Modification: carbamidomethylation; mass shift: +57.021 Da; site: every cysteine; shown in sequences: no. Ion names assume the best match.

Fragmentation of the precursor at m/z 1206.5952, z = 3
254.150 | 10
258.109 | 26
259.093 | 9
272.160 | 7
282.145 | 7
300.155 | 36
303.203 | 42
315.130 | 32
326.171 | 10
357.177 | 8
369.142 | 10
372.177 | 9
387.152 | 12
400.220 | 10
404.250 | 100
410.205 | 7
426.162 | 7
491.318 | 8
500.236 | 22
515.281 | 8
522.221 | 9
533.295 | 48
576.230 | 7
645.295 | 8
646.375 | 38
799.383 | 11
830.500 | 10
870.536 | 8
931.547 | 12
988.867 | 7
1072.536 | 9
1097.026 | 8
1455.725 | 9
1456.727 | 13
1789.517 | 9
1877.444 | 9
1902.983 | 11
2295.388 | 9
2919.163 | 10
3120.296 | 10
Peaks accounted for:
303.203,y3+ +GVK
404.250,y4+ +T
533.295,y5+ +E
646.375,y6+ +L
830.500,y8+ +AL
931.547,y9+ +T
300.155,b3+ +GEI
357.177,b4+ +G
799.383,b8+
1455.725,b13+
515.281,y5-H2O+
282.145,b3-H2O+
410.205,b5-H2O+
272.160,a3+
258.109,int. EQ
259.093,int. EE
369.142,int. EEQ-H2O
372.177,int. EEL
387.152,int. EEQ
1456.727,b13+ iso1
Proposed sequence: GEIGAEELYSIHRPAPSYEEQSNETALLETGVK
ID confidence: 0.90
Formula: C157H245N41O57; Calculated monoisotopic mass: 3616.7533 Da; Mass error: +2.9 ppm; Bonds covered: 10 of 32; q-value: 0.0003; Taxon: Vibrio anguillarum; Precursor neutral mass: 3616.764 Da; Order not fixed by the main ion series: G1-I3, A5-L8, Y9-R13, P14-E24, A26-L27, G31-K33

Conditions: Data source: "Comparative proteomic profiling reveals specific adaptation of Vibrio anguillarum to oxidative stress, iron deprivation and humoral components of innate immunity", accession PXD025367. The sample was obtained from Vibrio anguillarum. Enzymatic digestion was performed using trypsin. Run on Q Exactive, fragmented with HCD.